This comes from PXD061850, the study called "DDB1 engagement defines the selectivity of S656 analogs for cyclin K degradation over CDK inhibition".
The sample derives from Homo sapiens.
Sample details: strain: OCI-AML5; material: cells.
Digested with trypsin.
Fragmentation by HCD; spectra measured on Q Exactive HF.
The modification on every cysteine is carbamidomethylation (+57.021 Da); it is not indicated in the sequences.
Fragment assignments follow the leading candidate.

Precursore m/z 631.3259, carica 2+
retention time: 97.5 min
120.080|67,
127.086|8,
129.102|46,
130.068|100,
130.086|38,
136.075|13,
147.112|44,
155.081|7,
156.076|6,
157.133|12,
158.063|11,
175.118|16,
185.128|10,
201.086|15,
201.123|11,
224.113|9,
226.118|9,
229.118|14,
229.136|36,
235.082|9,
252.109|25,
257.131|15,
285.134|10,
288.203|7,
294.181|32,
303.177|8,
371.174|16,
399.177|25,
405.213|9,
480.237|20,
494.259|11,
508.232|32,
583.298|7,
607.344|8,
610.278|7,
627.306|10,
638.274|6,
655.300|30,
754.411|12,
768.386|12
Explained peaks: 120.080: immonium F, 129.102: y1-18, 130.068: a1, 130.086: y1-17, 147.112: y1, 157.133: int IA-28, 158.063: b1, 185.128: int IA, 201.086: int AE, 224.113: int NH-28, 229.136: a2, 252.109: int NH, 257.131: b2, 285.134: int HF, 294.181: y2, 371.174: b3, 399.177: int NHF, 405.213: y3-18, 480.237: a4, 494.259: y4, 508.232: b4, 607.344: y5, 627.306: a5, 638.274: b5-17, 655.300: b5, 754.411: y6, 768.386: b6
Peptide: (+26.02)-MVNHFIAEFK
Conf.: 90%
Calculated monoisotopic mass: 1260.6325 Da; Precursor mass error: +3.7 ppm; Explained intensity: 84%; Bond coverage: 8 of 9; Source protein: Heat shock cognate 71 kDa protein (HSPA8, P11142); Protein positions: 237-246; Taxon: Homo sapiens; Residues whose order the peaks leave open: A7-E8